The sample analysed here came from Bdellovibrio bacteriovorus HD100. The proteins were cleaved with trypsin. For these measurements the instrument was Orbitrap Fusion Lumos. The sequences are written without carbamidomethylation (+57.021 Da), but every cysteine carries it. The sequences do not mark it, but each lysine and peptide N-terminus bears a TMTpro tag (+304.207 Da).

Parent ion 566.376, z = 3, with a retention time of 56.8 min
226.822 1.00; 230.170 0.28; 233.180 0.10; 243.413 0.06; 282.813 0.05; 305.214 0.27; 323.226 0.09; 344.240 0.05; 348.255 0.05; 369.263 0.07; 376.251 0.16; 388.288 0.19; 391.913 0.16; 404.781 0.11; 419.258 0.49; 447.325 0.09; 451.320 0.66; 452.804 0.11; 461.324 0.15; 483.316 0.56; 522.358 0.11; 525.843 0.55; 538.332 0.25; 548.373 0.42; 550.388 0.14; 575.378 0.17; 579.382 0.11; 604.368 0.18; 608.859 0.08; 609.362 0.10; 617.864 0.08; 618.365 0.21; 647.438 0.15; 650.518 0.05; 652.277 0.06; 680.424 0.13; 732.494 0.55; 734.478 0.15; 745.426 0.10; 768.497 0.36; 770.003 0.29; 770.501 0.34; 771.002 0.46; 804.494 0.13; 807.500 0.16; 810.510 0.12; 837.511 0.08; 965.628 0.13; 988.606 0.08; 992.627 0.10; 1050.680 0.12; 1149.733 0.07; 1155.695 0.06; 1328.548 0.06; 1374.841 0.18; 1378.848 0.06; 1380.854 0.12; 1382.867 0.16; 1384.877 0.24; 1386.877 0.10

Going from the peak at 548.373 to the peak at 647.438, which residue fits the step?
The residue matching the gap of 99.065 is valine (V), residue mass 99.068.

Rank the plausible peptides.
1. AKLEVPK - 0.99

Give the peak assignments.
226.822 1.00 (n/a); 230.170 0.28 (n/a); 233.180 0.10 (n/a); 243.413 0.06 (n/a); 282.813 0.05 (n/a); 305.214 0.27 (tag ion); 323.226 0.09 (n/a); 344.240 0.05 (n/a); 348.255 0.05 (a1); 369.263 0.07 (n/a); 376.251 0.16 (b1); 388.288 0.19 (n/a); 391.913 0.16 (n/a); 404.781 0.11 (b2^2); 419.258 0.49 (n/a); 447.325 0.09 (n/a); 451.320 0.66 (y1); 452.804 0.11 (b3-NH3^2); 461.324 0.15 (b3^2); 483.316 0.56 (n/a); 522.358 0.11 (n/a); 525.843 0.55 (b4^2); 538.332 0.25 (n/a); 548.373 0.42 (y2); 550.388 0.14 (n/a); 575.378 0.17 (b5^2); 579.382 0.11 (n/a); 604.368 0.18 (n/a); 608.859 0.08 (n/a); 609.362 0.10 (n/a); 617.864 0.08 (n/a); 618.365 0.21 (n/a); 647.438 0.15 (y3); 650.518 0.05 (n/a); 652.277 0.06 (n/a); 680.424 0.13 (n/a); 732.494 0.55 (n/a); 734.478 0.15 (n/a); 745.426 0.10 (n/a); 768.497 0.36 (n/a); 770.003 0.29 (n/a); 770.501 0.34 (n/a); 771.002 0.46 (n/a); 804.494 0.13 (n/a); 807.500 0.16 (n/a); 810.510 0.12 (n/a); 837.511 0.08 (n/a); 965.628 0.13 (n/a); 988.606 0.08 (n/a); 992.627 0.10 (n/a); 1050.680 0.12 (b4); 1149.733 0.07 (n/a); 1155.695 0.06 (n/a); 1328.548 0.06 (n/a); 1374.841 0.18 (n/a); 1378.848 0.06 (n/a); 1380.854 0.12 (n/a); 1382.867 0.16 (n/a); 1384.877 0.24 (n/a); 1386.877 0.10 (n/a)

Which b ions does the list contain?
b1, b2, b3, b4 and b5.

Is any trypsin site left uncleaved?
Missed cleavage count: 1; located after K2.